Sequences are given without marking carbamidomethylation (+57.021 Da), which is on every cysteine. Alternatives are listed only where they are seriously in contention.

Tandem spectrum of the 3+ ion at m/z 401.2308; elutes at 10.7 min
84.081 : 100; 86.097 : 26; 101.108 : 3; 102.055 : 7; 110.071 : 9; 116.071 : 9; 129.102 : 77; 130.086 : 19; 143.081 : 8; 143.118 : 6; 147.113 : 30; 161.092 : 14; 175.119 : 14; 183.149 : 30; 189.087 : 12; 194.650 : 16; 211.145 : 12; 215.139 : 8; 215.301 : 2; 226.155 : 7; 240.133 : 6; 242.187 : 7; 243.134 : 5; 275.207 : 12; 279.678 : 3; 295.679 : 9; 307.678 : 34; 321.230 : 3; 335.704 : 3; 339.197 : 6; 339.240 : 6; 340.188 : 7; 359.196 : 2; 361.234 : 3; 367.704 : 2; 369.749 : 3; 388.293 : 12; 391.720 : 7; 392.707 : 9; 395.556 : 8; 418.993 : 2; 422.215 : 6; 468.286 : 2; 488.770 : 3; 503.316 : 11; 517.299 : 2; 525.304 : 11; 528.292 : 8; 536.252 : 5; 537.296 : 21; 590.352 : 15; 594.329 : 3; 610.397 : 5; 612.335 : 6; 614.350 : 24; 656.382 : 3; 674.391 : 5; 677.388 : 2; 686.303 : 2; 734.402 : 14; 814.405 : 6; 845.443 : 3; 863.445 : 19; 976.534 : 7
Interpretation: KEEAVQELKK
Confidence in the match: 0.90
Mods: none; Theoretical neutral mass: 1200.6714 Da; Error: -0.7 ppm; Intensity explained: 48%; Bonds covered: 4 of 9; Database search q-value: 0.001; Protein: Uncharacterized protein (A0A7M7QHP4); Protein's organism: Nasonia vitripennis; Observed mass: 1200.671 Da; Order not fixed by the main ion series: E2-E7
Fragment assignments: 147.113 is y1 | 275.207 is y2 | 388.293 is y3 | 194.650 is y3^2 | 537.296 is y9^2 | 814.405 is b7 | 528.292 is b9^2 | 129.102 is y1-H2O | 130.086 is y1-NH3 | 240.133 is b2-H2O | 101.108 is a1 | 359.196 is a3 | 395.556 is p-NH3^3 | 84.081 is imm K-NH3 | 86.097 is imm L/I | 102.055 is imm E

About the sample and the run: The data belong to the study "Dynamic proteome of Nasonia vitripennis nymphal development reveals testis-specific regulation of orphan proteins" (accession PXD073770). The sample was prepared from Nasonia vitripennis. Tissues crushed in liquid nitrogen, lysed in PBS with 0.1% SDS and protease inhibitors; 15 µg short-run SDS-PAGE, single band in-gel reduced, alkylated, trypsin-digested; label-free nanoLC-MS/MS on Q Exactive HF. The peptides come from proteins digested with trypsin. The instrument was Q Exactive HF.